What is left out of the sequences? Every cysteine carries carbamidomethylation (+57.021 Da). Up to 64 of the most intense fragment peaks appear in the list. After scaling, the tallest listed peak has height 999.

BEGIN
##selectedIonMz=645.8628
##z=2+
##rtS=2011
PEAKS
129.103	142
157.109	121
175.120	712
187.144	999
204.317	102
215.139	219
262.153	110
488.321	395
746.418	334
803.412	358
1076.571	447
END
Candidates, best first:
1) RYSAPIDTVIR	0.50
2) RYSAPIDTVLR	0.05
3) none of these	0.45
Mass alone cannot separate the I and L versions.
Assignments (top candidate):
175.120: y1
488.321: y4
803.412: b7
157.109: y1-H2O

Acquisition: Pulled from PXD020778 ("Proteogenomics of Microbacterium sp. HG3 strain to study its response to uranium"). The biological source of the sample is Microbacterium sp. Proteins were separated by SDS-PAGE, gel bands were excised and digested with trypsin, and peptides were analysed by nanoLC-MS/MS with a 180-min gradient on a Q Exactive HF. enzyme=trypsin. Which instrument? Q Exactive HF.